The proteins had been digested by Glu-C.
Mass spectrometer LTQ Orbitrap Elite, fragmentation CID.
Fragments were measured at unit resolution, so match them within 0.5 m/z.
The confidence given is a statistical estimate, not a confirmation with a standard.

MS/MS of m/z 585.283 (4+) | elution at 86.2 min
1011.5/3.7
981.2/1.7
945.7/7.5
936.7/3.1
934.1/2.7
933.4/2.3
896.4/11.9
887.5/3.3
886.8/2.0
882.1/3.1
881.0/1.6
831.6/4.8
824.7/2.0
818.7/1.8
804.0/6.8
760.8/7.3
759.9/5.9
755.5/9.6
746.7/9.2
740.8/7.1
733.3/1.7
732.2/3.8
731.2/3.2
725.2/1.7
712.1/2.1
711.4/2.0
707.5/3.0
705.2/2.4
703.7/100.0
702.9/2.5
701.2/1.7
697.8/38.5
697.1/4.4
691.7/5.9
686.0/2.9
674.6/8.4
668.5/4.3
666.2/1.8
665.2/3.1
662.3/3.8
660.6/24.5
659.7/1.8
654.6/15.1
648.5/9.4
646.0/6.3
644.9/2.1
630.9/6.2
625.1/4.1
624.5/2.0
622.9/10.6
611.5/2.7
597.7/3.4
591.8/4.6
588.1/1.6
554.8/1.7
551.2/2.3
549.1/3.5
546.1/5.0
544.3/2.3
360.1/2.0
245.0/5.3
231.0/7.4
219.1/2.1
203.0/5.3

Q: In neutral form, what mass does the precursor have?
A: 2337.103 Da, i.e. (m/z − 1.00728) × 4.

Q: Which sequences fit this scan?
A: TEELDDETLRKYIYGGHVAE - almost certain, 98%

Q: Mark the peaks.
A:
703.7 → y12^2+ or y18^3+
697.8 → y18-18^3+ or y18-17^3+
660.6 → y17^3+
654.6 → y17-18^3+
622.9 → y16^3+ or b16-18^3+
746.7 → y19^3+
674.6 → b17^3+
231.0 → b2
804.0 → b13^2+
203.0 → a2
732.2 → y7
219.1 → y2
733.3 → y7 iso1

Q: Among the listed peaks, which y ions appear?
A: y2, y7, y17 and y19.

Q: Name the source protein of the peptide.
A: Large ribosomal subunit protein uL18A (rpl501, P52822), residues 187 to 206 (shared; other genes: 1).

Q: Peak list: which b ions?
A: b2, b13 and b17.

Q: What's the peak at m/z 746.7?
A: The peak at m/z 746.7 is the ion y19^3+, which here means the last 19 residues (EELDDETLRKYIYGGHVAE), charge 3+.